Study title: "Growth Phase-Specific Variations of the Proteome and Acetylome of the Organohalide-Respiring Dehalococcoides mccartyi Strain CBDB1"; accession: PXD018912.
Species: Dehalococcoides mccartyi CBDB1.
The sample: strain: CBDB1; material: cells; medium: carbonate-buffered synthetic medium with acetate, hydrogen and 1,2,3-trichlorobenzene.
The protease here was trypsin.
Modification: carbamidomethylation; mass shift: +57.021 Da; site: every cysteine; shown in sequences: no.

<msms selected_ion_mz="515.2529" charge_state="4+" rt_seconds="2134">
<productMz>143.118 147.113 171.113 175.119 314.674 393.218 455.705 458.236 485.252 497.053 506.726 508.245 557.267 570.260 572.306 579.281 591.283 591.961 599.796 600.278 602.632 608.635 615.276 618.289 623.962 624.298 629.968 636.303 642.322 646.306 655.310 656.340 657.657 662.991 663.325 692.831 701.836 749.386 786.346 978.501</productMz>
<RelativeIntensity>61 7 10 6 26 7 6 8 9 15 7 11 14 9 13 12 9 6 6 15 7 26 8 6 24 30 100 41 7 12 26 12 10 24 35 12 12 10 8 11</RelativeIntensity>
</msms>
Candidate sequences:
#1 AVDRDVEGTHTQIGADM(ox)VK: very high
Theoretical neutral mass: 2056.9848 Da
Explained intensity: 66%
Bonds covered: 12 of 18
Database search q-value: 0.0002
From protein: Ribonuclease Y (rny, Q3ZW82)
Species: Dehalococcoides mccartyi
Precursor neutral mass: 2056.982 Da
Residues whose order the peaks leave open: D3-D5, E7-H10, M17-V18
Identified fragments:
m/z 143.12: a2
m/z 147.11: y1
m/z 171.11: b2
m/z 393.22: y3
m/z 508.25: y4
m/z 557.27: b5
m/z 572.31: y6-CH4SO
m/z 579.28: y5
m/z 591.28: b11++
m/z 599.80: y11-H2O++
m/z 618.29: y6-H2O
m/z 629.97: y17+++
m/z 636.30: y6
m/z 646.31: b12-H2O++
m/z 655.31: b12++
m/z 656.34: b6
m/z 662.99: y18+++
m/z 663.33: y18+++ M+1
m/z 692.83: y13-H2O++
m/z 701.84: y13++
m/z 749.39: y7
m/z 978.50: y9